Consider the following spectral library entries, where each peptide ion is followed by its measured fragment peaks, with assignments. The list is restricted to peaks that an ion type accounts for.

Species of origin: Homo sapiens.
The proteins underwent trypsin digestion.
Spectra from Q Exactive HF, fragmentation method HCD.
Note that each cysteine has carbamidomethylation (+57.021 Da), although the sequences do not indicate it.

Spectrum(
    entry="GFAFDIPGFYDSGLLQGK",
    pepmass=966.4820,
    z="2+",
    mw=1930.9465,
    peaks=[(120.080, 40.0, "immonium F"), (129.102, 11.0, "y1-H2O"), (136.075, 9.3, "immonium Y"), (147.113, 5.8, "y1"), (155.081, 7.4, "internal-PG"), (177.102, 18.6, "a2"), (186.123, 4.2, "y2-H2O"), (191.117, 9.5, "internal-FA-CO"), (204.134, 8.3, "y2"), (205.097, 25.1, "b2"), (219.112, 10.9, "internal-FA"), (242.149, 4.3, "internal-LQ"), (263.103, 9.1, "internal-FD"), (276.134, 42.8, "b3"), (302.150, 7.6, "internal-PGF"), (314.182, 4.4, "y3-H2O"), (315.166, 5.0, "y3-NH3"), (332.192, 9.3, "y3"), (334.138, 26.3, "internal-AFD"), (445.276, 6.2, "y4"), (520.217, 5.4, "b5-H2O"), (538.228, 15.1, "b5"), (580.238, 9.3, "internal-PGFYD"), (615.382, 9.0, "y6"), (623.318, 7.6, "a6"), (641.324, 8.8, "y12(2+)"), (651.313, 5.6, "b6"), (702.413, 16.7, "y7"), (817.440, 7.1, "y8"), (980.503, 10.7, "y9"), (1184.594, 10.8, "y11"), (1263.639, 5.2, "y12-H2O"), (1264.630, 7.5, "y12-NH3"), (1281.645, 100.0, "y12"), (1394.725, 4.2, "y13"), (1395.741, 4.7, "y13 M+1")]
)
Match confidence: confident